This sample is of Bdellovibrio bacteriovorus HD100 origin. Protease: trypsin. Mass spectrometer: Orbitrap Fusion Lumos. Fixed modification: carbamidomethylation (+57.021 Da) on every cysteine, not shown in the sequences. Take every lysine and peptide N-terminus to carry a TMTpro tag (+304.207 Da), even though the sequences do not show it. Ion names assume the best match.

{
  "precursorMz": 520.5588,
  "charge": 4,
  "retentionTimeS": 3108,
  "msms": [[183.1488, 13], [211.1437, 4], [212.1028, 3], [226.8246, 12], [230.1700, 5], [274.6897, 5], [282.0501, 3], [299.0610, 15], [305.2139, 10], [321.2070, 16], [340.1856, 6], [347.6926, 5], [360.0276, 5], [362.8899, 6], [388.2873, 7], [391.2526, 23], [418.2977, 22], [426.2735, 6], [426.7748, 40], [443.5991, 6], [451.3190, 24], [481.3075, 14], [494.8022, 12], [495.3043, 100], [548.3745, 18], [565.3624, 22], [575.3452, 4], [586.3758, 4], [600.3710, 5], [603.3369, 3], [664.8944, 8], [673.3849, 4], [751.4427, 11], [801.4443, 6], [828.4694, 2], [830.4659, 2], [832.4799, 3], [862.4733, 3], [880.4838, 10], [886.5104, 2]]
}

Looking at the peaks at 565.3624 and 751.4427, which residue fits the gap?
Observed difference: 186.0803. Matching residue: tryptophan (W). Residue mass: 186.0793.

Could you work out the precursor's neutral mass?
The neutral mass is 2078.206 Da, from (m/z − 1.00728) × 4.

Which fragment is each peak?
b3++ 495.3043
b2++ 426.7748
y1+ 451.3190
y2+ 565.3624
internal-PI-CO 183.1488
y3+ 751.4427
y4+ 880.4838
intact tag 305.2139
b6++ 664.8944
b6+++ 443.5991
b4+++ 362.8899
internal-PIE 340.1856
b5++ 600.3710
internal-PI 211.1437
y4-H2O+ 862.4733

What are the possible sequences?
1. KDHPIEWNK	99%

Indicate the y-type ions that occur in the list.
y1, y2, y3 and y4.

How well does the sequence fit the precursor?
Theoretical m/z = 520.5596, thus error = -1.6 ppm.